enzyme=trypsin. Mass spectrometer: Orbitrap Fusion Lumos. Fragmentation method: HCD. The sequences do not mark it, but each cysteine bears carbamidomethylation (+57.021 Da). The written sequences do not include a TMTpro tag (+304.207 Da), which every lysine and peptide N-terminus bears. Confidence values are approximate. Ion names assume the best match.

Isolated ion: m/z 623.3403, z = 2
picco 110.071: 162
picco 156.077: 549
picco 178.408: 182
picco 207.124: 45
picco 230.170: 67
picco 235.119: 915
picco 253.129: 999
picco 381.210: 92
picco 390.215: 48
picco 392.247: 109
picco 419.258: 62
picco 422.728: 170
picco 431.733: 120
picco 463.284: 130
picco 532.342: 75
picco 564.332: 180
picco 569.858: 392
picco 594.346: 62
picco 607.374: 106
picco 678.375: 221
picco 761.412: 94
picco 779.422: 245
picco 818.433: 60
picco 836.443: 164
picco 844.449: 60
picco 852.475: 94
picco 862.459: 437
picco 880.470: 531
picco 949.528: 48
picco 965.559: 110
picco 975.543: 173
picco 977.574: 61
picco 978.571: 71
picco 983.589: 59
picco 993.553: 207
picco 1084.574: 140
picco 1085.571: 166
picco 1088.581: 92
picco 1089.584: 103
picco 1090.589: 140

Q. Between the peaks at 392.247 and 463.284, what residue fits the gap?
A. The observed gap, 71.037, agrees with the residue mass of alanine (A), 71.037.

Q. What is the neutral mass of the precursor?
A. Computed: 1244.666 Da. Method: (m/z − 1.00728) × 2.

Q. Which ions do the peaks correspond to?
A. imm(H) = 110.071 | y1 = 156.077 | y2-H2O = 235.119 | y2 = 253.129 | b1 = 392.247 | b2 = 463.284 | b3 = 564.332 | b4 = 678.375 | b5-H2O = 761.412 | b5 = 779.422 | a6 = 852.475 | b6-H2O = 862.459 | b6 = 880.470 | a7 = 965.559 | b7-H2O = 975.543 | b7 = 993.553

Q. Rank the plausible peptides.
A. SATNTTLPH
Match confidence: high

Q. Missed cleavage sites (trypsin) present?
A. Zero missed sites.

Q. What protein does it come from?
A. Transcriptional repressor p66-beta (GATAD2B, Q8WXI9), residues 250 to 258.

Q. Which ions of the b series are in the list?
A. b1, b2, b3, b4, b5, b6 and b7.